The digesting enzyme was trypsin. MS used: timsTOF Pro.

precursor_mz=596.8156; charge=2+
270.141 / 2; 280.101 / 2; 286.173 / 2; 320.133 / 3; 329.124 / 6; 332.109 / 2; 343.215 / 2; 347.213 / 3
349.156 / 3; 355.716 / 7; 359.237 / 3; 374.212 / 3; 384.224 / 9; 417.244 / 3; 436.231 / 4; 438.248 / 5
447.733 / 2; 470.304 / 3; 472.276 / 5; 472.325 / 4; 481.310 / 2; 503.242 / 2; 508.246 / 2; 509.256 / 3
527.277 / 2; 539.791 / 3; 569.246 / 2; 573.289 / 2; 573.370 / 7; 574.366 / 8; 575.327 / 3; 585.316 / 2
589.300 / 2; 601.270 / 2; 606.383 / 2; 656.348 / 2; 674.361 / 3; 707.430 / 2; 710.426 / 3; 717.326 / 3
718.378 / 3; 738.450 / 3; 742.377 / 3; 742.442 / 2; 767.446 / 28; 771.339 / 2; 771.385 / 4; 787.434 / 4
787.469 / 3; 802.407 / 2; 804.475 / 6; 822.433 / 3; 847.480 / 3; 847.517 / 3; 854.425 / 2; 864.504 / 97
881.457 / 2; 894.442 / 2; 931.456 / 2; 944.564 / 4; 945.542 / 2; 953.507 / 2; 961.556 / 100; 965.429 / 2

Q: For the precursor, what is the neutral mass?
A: 1191.617 Da, obtained as 2 × (m/z − 1.00728).

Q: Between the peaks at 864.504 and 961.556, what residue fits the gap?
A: The gap comes to 97.052. The residue that fits is proline (P), residue mass 97.053.

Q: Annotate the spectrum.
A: 286.17 int. TLA; 329.12 b3; 355.72 y6^2+; 359.24 y3; 384.22 y7^2+; 472.28 y9-H2O^2+; 472.33 y4; 573.37 y5; 710.43 y6; 767.45 y7; 847.48 y8-NH3; 864.50 y8; 961.56 y9

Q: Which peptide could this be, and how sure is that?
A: C[Carbamidomethyl]APPGHTLALR
Reliability: secure, 99%

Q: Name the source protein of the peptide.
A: LOW QUALITY PROTEIN: complement C1s subcomponent (LOC106575715, A0AC58NH76, Salmo salar), residues 28 to 38; the same sequence is also encoded elsewhere (other genes: 1).